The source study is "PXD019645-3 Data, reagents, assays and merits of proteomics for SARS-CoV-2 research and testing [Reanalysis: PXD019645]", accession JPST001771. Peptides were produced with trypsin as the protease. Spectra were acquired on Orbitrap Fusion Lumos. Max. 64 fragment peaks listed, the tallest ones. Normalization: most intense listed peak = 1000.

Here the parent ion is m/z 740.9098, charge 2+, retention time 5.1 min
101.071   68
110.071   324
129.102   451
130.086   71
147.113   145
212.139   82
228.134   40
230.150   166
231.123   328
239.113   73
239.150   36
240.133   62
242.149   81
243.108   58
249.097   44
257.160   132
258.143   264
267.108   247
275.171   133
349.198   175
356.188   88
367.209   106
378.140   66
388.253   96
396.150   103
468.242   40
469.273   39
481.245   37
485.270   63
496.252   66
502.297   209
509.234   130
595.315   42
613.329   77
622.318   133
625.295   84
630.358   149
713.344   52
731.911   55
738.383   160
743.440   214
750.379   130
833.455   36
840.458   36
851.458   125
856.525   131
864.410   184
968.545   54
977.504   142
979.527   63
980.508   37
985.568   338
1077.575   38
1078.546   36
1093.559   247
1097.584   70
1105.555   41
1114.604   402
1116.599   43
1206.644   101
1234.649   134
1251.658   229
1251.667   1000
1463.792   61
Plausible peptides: {"TKHEEILQNLQK": "secure"}
Modified residues: none
Precursor mass error: +0.3 ppm
Precursor neutral mass: 1479.805 Da
Peak assignments: 101.071 Q immonium | 110.071 H immonium | 129.102 y1-H2O | 130.086 y1-NH3 | 147.113 y1 | 212.139 b2-H2O | 228.134 internal-NL | 230.150 b2 | 239.113 internal-HE-CO | 242.149 internal-LQ | 243.108 internal-QN | 249.097 internal-HE-H2O | 257.160 y2-H2O | 258.143 y2-NH3 | 267.108 internal-HE | 275.171 y2 | 349.198 b3-H2O | 367.209 b3 | 378.140 internal-HEE-H2O | 388.253 y3 | 396.150 internal-HEE | 469.273 internal-ILQN | 485.270 y4-NH3 | 496.252 b4 | 502.297 y4 | 509.234 internal-HEEI | 595.315 b10-NH3++ | 613.329 y5-NH3 | 625.295 b5 | 630.358 y5 | 731.911 p-H2O++ | 738.383 b6 | 743.440 y6 | 833.455 b7-H2O | 851.458 b7 | 856.525 y7 | 968.545 y8-NH3 | 979.527 b8 | 985.568 y8 | 1093.559 b9 | 1097.584 y9-NH3 | 1114.604 y9 | 1206.644 b10 | 1234.649 y10-NH3 | 1251.667 y10